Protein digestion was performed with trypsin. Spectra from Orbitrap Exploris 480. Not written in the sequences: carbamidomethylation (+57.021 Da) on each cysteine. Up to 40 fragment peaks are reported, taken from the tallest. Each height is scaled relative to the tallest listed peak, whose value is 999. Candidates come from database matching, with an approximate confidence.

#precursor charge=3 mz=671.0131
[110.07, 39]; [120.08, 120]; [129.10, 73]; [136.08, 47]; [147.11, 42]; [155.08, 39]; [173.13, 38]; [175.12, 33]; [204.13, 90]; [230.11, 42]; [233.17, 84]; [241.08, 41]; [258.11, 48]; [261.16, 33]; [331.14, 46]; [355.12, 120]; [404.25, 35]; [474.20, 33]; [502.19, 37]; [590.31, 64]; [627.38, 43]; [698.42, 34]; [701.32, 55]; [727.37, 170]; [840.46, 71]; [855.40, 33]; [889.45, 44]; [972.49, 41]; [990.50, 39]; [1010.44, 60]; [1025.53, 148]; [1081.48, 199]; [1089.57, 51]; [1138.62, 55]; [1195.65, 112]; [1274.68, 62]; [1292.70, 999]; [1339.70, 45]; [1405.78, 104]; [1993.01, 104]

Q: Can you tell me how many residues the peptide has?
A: 19 amino acid residues.

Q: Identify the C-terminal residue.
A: Lysine, written K.

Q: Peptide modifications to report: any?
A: No, there is none to report.

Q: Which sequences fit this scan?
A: QENFSLPGLGQIHADTVGK
P(correct): 0.99

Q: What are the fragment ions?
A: 110.07 Imm-H; 120.08 Imm-F; 129.10 y1-H2O; 147.11 y1; 155.08 int(PG); 204.13 y2; 230.11 a2; 241.08 b2-NH3; 258.11 b2; 355.12 b3-NH3; 404.25 y4; 502.19 b4-NH3; 590.31 y6; 701.32 b6-H2O; 727.37 y7; 840.46 y8; 855.40 b8-H2O; 1025.53 y10; 1138.62 y11; 1195.65 y12; 1274.68 y13-H2O; 1292.70 y13; 1405.78 y14

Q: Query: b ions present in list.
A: b2.

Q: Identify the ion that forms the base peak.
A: m/z 1292.70 is assigned as y13, that is, the last 13 residues (PGLGQIHADTVGK), charge 1+.

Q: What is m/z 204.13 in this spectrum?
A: The peak at m/z 204.13 is assigned to y2, which represents the last 2 residues (GK), charge 1+.

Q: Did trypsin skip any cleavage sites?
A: No.